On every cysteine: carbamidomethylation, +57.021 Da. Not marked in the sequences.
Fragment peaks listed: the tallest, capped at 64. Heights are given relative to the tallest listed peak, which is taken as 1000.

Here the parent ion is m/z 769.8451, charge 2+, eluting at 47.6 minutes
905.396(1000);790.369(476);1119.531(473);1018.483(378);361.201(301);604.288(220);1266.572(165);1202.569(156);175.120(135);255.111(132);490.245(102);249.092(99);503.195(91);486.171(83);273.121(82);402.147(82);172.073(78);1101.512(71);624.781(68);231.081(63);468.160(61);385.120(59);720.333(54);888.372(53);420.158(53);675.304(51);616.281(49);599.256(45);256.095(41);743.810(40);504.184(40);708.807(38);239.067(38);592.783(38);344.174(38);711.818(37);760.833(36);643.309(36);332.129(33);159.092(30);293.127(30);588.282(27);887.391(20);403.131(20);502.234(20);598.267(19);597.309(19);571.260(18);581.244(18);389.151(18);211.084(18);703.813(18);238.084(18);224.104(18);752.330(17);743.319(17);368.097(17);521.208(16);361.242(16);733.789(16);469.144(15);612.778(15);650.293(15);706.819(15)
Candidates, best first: {"NGTM(ox)TIDWNEWR": "99%"}
PTMs: oxidation on M4
Molecular formula: C66H95N19O22S
Mass error: +8.9 ppm
Explained intensity: 83%
Cleavages seen: 10 of 11
Source protein: Mitochondrial adenyl nucleotide antiporter SLC25A25 (SLC25A25, Q6KCM7)
Precursor neutral mass: 1537.676 Da
What each peak is: 175.120 y1, 361.201 y2, 490.245 y3, 604.288 y4, 790.369 y5, 905.396 y6, 1018.483 y7, 1119.531 y8, 1266.572 y9, 172.073 b2, 273.121 b3, 420.158 b4, 521.208 b5, 344.174 y2-NH3, 887.391 y6-H2O, 888.372 y6-NH3, 1101.512 y8-H2O, 1202.569 y9-CH4SO, 624.781 y9-H2O++, 675.304 y10-H2O++, 703.813 y11-H2O++, 255.111 b3-H2O, 256.095 b3-NH3, 402.147 b4-H2O, 403.131 b4-NH3, 503.195 b5-H2O, 504.184 b5-NH3, 616.281 b6-H2O, 760.833 precursor-H2O++, 231.081 TM(ox)-H2O internal, 249.092 TM(ox) internal, 159.092 imm W

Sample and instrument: Taxon: Homo sapiens. The peptides come from proteins digested with trypsin. Fragmentation method: HCD.